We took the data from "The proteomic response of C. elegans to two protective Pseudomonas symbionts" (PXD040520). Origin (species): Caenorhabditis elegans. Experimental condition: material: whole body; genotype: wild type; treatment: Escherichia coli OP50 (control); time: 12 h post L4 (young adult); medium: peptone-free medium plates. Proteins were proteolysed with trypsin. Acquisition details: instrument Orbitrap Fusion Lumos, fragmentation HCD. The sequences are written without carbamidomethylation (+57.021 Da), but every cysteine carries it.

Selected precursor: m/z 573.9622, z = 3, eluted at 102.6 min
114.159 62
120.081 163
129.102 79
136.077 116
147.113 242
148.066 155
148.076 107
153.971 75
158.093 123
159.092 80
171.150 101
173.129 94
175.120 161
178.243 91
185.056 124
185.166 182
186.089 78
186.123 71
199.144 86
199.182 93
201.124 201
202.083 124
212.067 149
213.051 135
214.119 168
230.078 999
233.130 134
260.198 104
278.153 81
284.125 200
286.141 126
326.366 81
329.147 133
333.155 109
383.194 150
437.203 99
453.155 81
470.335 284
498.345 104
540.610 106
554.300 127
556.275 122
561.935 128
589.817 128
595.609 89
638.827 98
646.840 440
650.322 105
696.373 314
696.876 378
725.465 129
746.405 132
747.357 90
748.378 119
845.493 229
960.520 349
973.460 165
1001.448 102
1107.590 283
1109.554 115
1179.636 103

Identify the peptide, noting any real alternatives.
DNVVNAFDSCKPLLK (confidence 99%)

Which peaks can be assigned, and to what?
147.11 is y1 +K | 260.20 is y2 +L | 470.34 is y4 +PL | 845.49 is y7 +SCK | 960.52 is y8 +D | 1107.59 is y9 +F | 554.30 is y9(2+) | 589.82 is y10(2+) +A | 646.84 is y11(2+) +N | 696.37 is y12(2+) +V | 230.08 is b2 +DN | 329.15 is b3 +V | 129.10 is y1-18 | 212.07 is b2-18 | 213.05 is b2-17 | 202.08 is a2 | 158.09 is NA-28 internal | 171.15 is VV-28 internal | 186.09 is NA internal | 186.12 is NV-28 internal | 199.14 is VV internal | 214.12 is NV internal | 333.16 is NAF internal | 120.08 is imm(F) | 696.88 is y12(2+) iso1

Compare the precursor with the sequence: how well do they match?
The computed m/z is 573.9627; the error is therefore -0.8 ppm.

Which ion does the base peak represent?
mz=230.078; ion=b2; description=the first 2 residues (DN), charge 1+

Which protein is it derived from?
Guanyl-specific ribonuclease pgl-1 (pgl-1, Q9TZQ3), residues 191 to 205.

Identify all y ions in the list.
y1, y2, y4, y7, y8, y9, y10, y11 and y12.